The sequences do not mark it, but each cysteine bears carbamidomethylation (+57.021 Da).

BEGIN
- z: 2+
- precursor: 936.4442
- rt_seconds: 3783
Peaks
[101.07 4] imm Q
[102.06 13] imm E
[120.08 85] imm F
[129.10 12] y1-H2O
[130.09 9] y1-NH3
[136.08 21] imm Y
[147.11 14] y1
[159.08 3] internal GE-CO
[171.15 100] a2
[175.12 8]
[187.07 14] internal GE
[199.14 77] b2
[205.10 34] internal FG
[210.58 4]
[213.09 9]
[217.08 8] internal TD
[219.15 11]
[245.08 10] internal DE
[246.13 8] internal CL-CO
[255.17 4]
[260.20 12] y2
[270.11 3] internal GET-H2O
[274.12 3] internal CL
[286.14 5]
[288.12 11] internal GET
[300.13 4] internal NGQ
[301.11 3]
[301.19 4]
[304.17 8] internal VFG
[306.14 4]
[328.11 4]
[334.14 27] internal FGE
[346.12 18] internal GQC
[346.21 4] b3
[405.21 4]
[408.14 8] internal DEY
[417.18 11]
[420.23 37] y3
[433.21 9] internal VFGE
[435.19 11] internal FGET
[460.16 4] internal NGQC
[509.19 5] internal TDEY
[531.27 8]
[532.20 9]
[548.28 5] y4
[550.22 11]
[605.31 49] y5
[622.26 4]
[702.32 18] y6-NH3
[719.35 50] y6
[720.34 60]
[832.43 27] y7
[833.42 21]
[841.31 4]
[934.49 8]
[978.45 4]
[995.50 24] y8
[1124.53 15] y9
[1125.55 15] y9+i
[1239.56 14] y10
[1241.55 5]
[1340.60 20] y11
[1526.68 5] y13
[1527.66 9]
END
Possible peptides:
  VVFGETDEYINGQCLK | 0.99
PTMs: only the fixed ones
Elemental formula: C82H126N20O28S
Calculated mass: 1870.8771 Da
Error: -1.7 ppm
Share of listed intensity explained: 79%
Bond coverage: 13 of 15
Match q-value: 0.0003
Protein match: Triosephosphate isomerase (PHATRDRAFT_50738, B7FT67)
Protein positions: 138-153
Neutral mass: 1870.874 Da
Residues whose order the peaks leave open: G4-E5

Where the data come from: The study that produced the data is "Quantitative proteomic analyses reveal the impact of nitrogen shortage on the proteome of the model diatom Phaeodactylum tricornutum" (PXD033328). Organism of origin: Phaeodactylum tricornutum. Experimental condition: strain: Pt1 CCMP2561; material: cells; time: 7 days. Digest: trypsin. Fragmentation by HCD; spectra measured on Q Exactive HF.